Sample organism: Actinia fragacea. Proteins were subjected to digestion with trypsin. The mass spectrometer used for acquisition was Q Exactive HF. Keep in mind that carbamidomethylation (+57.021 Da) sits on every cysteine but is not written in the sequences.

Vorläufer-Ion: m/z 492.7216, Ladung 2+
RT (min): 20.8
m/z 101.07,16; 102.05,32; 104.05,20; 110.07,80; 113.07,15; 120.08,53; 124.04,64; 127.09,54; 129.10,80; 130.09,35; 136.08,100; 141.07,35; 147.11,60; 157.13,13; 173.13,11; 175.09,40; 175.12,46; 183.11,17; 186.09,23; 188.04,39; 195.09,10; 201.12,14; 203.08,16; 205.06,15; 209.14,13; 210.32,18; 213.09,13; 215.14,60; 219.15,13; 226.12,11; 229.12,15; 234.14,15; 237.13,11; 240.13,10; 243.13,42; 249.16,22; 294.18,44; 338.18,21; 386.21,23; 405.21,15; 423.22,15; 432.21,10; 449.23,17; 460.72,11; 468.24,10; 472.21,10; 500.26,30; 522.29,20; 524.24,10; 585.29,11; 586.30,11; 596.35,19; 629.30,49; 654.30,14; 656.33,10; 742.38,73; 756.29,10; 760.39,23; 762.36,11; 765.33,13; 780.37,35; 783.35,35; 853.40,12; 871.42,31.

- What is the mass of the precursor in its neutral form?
  Neutral mass = 2 × (m/z − 1.00728) = 983.429 Da.

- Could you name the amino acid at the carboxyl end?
  The residue is lysine (K).

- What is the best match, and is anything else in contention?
  #1 GM[Oxidation]EEVEFK (almost certain, 99%)

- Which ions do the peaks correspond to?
  imm E = 102.05 | imm M = 104.05 | imm F = 120.08 | y1-H2O = 129.10 | y1-NH3 = 130.09 | b2-CH4SO = 141.07 | y1 = 147.11 | b2 = 205.06 | y2 = 294.18 | y3-H2O = 405.21 | y3 = 423.22 | parent-CH4SO 2+ = 460.72 | y4 = 522.29 | y6-H2O = 762.36 | y6 = 780.37

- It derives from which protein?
  Titin-like isoform X8 (LOC116288075, A0A6P8H5C3, Actinia tenebrosa), residues 7661 to 7668.

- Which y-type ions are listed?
  y1, y2, y3, y4 and y6.

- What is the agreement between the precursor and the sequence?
  The error is +1.7 ppm relative to the theoretical m/z of 492.7208.